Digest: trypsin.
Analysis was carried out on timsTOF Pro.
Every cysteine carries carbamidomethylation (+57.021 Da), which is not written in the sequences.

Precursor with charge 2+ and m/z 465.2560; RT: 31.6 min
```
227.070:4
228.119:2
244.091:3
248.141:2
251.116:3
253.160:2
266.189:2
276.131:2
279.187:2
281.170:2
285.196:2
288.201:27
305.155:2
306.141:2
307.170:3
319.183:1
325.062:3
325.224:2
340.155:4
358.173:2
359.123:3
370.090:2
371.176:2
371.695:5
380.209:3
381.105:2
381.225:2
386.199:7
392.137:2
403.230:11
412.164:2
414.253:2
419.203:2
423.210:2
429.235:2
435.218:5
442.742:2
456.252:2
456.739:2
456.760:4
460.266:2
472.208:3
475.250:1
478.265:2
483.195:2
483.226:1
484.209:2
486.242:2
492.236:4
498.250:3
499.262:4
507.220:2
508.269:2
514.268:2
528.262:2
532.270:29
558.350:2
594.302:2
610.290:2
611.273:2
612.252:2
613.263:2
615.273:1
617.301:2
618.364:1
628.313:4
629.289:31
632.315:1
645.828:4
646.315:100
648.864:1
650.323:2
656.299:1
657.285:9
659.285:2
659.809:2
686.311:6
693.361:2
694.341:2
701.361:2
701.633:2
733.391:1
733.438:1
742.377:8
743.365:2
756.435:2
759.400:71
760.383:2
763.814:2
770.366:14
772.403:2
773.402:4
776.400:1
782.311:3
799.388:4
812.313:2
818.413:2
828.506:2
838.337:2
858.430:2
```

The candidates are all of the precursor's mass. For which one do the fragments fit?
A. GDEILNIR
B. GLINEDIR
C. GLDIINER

B, which is GLINEDIR.

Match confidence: 99%
Ion assignments: 288.201 y2, 403.230 y3, 532.270 y4, 646.315 y5, 759.400 y6, 380.209 y6²⁺, 386.199 y3-NH3, 514.268 y4-H2O, 628.313 y5-H2O, 629.289 y5-NH3, 742.377 y6-NH3, 371.695 y6-NH3²⁺, 266.189 b3-H2O, 456.252 parent-H2O²⁺, 456.739 parent-NH3²⁺, 244.091 int(NE)